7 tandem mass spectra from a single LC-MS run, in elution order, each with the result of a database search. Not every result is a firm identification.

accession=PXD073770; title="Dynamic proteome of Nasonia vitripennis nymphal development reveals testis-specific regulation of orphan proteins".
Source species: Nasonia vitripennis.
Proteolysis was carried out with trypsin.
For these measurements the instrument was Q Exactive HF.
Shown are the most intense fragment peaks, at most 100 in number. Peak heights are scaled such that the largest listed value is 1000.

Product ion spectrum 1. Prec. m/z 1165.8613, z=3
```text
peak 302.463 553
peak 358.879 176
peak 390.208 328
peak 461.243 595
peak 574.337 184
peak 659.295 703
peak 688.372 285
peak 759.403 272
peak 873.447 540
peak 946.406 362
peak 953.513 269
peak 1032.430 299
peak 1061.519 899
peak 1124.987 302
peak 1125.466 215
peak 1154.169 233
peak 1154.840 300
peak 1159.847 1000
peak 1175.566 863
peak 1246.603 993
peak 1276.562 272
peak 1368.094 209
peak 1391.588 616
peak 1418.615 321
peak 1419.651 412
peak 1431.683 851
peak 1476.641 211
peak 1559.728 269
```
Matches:
* KNATEDTGESKDDGSGSQQQGQANSTNANLANTR via the M+1 peak (confidence 90%)
Modified residues: none
Monoisotopic mass: 3493.5538 Da
Neutral mass: 3494.562 Da (M+1 peak)
Ion assignments: 390.208 [y3] | 461.243 [y4] | 574.337 [y5] | 659.295 [b6] | 688.372 [y6] | 759.403 [y7] | 873.447 [y8] | 946.406 [b9] | 1032.430 [b20++] | 1061.519 [y10] | 1124.987 [b22++] | 1159.847 [precursor-NH3+++] | 1175.566 [y11] | 1246.603 [y12] | 1276.562 [b12] | 1368.094 [y27++] | 1391.588 [b13] | 1418.615 [y28++] | 1431.683 [y14] | 1559.728 [y15]

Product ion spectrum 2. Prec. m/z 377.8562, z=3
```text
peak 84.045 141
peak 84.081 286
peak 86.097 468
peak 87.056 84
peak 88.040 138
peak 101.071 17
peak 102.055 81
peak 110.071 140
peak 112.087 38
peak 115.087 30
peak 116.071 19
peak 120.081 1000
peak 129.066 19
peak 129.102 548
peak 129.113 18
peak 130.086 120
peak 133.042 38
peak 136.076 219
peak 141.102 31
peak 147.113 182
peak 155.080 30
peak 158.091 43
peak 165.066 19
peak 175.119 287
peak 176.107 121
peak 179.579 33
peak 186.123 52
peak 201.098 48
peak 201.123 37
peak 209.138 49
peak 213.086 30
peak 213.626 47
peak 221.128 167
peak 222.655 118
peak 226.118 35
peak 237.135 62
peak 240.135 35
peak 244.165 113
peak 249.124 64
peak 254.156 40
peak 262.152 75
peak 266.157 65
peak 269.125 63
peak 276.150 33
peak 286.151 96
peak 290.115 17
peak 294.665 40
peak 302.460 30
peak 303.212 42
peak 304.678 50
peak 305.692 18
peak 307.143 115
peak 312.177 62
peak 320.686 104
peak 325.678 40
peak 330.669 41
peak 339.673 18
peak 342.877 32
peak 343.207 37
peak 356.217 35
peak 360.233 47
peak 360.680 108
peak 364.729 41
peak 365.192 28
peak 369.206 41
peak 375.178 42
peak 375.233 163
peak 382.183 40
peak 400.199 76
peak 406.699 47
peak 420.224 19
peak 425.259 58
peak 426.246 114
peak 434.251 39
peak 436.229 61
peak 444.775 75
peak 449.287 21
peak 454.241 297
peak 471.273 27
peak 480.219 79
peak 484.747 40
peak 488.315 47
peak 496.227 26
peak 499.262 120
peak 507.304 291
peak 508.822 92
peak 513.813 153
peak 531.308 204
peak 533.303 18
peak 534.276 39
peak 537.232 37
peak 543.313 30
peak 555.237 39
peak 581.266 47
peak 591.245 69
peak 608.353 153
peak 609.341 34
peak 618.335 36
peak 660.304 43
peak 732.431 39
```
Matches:
* ERPAPTSW(diox)R (confidence 40%)
Neutral mass: 1130.547 Da
Ion assignments: 84.045 [immonium E-H2O] | 102.055 [a1] | 112.087 [immonium R-NH3] | 129.113 [immonium R] | 158.091 [y1-NH3] | 175.119 [y1] | 269.125 [b2-NH3] | 276.150 [b5++] | 286.151 [b2] | 365.192 [b3-H2O] | 375.178 [y6++] | 426.246 [a4] | 436.229 [b4-H2O] | 454.241 [b4] | 480.219 [y3] | 581.266 [y4] | 660.304 [y5-H2O]

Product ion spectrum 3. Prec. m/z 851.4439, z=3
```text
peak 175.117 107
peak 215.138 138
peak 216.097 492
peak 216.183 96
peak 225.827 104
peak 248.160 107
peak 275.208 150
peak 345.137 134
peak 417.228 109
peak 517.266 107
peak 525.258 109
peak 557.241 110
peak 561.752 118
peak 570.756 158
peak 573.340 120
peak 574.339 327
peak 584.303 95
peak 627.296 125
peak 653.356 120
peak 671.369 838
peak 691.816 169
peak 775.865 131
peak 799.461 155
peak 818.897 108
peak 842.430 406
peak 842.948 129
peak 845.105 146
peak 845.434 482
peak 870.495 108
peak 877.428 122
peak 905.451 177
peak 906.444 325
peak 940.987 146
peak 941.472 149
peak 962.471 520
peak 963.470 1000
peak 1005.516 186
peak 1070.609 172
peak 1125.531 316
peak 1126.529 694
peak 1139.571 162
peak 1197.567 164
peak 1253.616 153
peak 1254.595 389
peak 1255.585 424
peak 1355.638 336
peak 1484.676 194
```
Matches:
* ELNGKEMGGSHIEVSLAKPPSDKK via the M+1 peak (confidence 90%)
Modified residues: none
Monoisotopic mass: 2550.3112 Da
Neutral mass: 2551.310 Da (M+1 peak)
Ion assignments: 215.138 [a2] | 275.208 [y2] | 525.258 [b5-NH3] | 561.752 [b11-H2O++] | 570.756 [b11++] | 627.296 [b12++] | 653.356 [y6-H2O] | 671.369 [y6] | 691.816 [b13++] | 775.865 [b15-H2O++] | 799.461 [y7] | 845.105 [precursor-H2O+++] | 845.434 [precursor-NH3+++] | 870.495 [y8] | 940.987 [b18++] | 1005.516 [y19++] | 1070.609 [y10]

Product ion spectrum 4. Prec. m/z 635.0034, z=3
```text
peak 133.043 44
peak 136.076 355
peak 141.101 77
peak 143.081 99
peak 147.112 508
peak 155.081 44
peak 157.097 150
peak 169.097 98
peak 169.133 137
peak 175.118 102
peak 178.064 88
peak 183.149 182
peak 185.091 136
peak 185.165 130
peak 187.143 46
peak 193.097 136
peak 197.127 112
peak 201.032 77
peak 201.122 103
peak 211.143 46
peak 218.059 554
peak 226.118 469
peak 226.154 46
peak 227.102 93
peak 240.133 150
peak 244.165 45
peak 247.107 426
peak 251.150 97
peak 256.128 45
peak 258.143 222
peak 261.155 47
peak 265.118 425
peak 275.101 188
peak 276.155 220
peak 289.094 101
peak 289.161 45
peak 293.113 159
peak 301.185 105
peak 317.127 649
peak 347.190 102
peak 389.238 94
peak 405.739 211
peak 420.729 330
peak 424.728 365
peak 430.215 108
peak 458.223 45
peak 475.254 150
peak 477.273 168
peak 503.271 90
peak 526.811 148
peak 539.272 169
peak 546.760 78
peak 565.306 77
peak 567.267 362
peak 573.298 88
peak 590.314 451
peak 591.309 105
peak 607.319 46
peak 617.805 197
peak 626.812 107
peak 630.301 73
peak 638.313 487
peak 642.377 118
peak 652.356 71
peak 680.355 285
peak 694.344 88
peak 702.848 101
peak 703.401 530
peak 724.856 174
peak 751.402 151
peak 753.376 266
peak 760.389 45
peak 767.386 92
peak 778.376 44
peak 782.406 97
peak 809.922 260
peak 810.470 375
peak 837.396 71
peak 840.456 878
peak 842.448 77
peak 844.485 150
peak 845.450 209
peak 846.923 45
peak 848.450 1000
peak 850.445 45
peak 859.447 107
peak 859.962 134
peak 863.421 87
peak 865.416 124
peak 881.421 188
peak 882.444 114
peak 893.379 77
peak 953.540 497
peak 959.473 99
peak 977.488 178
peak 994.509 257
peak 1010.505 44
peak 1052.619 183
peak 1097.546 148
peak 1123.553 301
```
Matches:
* SPAQAHWDKAPALVEGPK via the M+1 peak (confidence 80%)
Neutral mass: 1901.988 Da (M+1 peak)
Ion assignments: 147.112 [y1] | 157.097 [a2] | 185.091 [b2] | 226.154 [y2-H2O] | 244.165 [y2] | 256.128 [b3] | 301.185 [y3] | 405.739 [y8++] | 546.760 [b10++] | 642.377 [y6] | 751.402 [y14-NH3++] | 810.470 [y8] | 850.445 [y16-H2O++] | 859.447 [y16++] | 893.379 [b8]

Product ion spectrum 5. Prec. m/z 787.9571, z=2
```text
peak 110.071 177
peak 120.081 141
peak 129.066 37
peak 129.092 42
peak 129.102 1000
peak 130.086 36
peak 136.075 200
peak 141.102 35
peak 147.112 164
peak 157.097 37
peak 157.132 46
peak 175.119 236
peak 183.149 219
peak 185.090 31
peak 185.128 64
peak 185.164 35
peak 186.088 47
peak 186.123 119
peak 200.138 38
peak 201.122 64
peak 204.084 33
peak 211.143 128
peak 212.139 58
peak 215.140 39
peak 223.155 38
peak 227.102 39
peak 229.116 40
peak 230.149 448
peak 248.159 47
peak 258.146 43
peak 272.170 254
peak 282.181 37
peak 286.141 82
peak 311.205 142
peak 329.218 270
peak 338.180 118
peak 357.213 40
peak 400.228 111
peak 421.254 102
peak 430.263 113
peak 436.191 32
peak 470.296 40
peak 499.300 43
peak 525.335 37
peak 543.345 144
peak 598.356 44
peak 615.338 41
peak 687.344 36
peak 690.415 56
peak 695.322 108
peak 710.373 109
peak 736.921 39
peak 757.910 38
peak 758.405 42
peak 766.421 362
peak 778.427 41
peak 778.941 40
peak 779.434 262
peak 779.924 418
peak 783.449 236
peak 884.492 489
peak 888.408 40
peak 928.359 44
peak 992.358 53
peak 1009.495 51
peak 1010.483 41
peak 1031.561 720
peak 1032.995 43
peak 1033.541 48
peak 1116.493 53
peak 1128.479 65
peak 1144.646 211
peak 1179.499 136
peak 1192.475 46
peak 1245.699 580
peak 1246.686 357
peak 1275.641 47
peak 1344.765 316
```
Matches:
* TKVTLFTGQVVQPR via the M+1 peak (confidence 99%)
Modified residues: none
Monoisotopic mass: 1572.8988 Da
Neutral mass: 1573.900 Da (M+1 peak)
Ion assignments: 120.081 [immonium F] | 175.119 [y1] | 186.088 [internal GQ] | 201.122 [internal VT] | 212.139 [b2-H2O] | 215.140 [internal TL] | 230.149 [b2] | 272.170 [y2] | 311.205 [b3-H2O] | 329.218 [b3] | 400.228 [y3] | 430.263 [b4] | 499.300 [y4] | 525.335 [b5-H2O] | 543.345 [b5] | 598.356 [y5] | 690.415 [b6] | 736.921 [y13++] | 766.421 [y7-NH3] | 778.941 [precursor-NH3++] | 783.449 [y7] | 884.492 [y8] | 1031.561 [y9] | 1144.646 [y10] | 1245.699 [y11] | 1344.765 [y12]

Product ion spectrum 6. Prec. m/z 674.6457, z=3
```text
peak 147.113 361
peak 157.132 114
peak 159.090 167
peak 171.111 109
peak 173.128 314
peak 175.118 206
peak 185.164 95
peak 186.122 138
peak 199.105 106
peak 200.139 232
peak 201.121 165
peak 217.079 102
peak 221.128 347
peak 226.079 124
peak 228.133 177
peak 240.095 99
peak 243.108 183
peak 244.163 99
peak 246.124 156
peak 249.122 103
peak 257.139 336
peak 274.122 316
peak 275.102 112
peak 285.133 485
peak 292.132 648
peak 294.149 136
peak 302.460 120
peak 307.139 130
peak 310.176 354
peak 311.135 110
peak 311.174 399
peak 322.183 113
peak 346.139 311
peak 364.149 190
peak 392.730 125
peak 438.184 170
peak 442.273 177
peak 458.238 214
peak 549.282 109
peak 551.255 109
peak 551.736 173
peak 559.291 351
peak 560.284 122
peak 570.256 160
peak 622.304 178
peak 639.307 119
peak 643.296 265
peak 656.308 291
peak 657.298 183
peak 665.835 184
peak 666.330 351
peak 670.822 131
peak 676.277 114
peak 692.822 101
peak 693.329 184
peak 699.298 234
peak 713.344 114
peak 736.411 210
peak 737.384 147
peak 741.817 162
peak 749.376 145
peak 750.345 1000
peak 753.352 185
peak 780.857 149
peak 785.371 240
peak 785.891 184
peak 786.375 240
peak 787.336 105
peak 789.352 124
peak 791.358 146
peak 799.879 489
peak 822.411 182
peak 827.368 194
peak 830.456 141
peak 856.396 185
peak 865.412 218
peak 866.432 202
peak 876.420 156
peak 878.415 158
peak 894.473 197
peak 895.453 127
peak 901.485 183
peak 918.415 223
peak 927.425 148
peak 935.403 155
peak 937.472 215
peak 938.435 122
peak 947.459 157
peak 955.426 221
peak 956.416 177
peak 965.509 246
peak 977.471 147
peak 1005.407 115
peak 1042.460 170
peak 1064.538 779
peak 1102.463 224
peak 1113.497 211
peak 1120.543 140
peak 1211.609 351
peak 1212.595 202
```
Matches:
* NQDNKLYASHNVDVMC(cam)L via the M+1 peak (confidence 99%)
Modified residues: carbamidomethylation on C16
Monoisotopic mass: 2019.9142 Da
Neutral mass: 2020.915 Da (M+1 peak)
Ion assignments: 226.079 [b2-NH3] | 243.108 [b2] | 274.122 [y2-H2O] | 292.132 [y2] | 643.296 [b11++] | 692.822 [b12++] | 693.329 [b12++ isotope] | 750.345 [b13++] | 791.358 [b14-NH3++] | 799.879 [b14++] | 856.396 [b15-H2O++] | 876.420 [b7] | 947.459 [b8]

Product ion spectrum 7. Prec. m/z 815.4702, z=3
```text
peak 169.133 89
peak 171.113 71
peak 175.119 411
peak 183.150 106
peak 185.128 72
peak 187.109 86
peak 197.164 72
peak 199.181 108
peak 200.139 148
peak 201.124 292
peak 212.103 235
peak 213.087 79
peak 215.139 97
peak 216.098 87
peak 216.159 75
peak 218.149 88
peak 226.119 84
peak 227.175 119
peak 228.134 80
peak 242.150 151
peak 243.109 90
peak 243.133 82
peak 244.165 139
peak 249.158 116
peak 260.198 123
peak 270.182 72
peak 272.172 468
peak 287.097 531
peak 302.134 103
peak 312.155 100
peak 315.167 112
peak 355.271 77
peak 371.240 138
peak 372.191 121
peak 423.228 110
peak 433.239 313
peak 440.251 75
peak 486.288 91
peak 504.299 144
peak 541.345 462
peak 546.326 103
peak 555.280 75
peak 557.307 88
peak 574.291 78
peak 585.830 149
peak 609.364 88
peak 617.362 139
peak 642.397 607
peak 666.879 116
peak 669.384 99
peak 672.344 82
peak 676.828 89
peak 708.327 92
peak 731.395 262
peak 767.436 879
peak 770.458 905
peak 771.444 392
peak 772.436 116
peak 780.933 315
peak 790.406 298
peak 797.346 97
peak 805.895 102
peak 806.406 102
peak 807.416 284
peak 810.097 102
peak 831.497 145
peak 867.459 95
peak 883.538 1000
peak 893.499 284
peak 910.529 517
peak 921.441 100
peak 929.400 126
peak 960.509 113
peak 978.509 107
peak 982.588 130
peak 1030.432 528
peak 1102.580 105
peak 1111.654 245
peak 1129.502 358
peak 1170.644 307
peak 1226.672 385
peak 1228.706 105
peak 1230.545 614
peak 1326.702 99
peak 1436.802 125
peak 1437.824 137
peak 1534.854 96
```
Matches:
* KLLSKEPNPPIDEVIQTGIVPR via the M+1 peak (confidence 99%)
Modified residues: none
Monoisotopic mass: 2442.3846 Da
Neutral mass: 2443.389 Da (M+1 peak)
Ion assignments: 169.133 [b3-H2O++] | 171.113 [internal GI] | 175.119 [y1] | 199.181 [internal LL-CO] | 201.124 [internal LS] | 212.103 [internal PN] | 227.175 [internal LL] | 242.150 [internal IQ] | 270.182 [internal GIV] | 272.172 [y2] | 355.271 [b3] | 371.240 [y3] | 504.299 [b9++] | 541.345 [y5] | 609.364 [b11++] | 642.397 [y6] | 666.879 [b12++] | 731.395 [b13++] | 767.436 [y14++] | 770.458 [y7] | 772.436 [y21+++] | 780.933 [b14++] | 883.538 [y8] | 893.499 [b8-NH3] | 910.529 [b8] | 1111.654 [y10] | 1226.672 [y11] | 1436.802 [y13]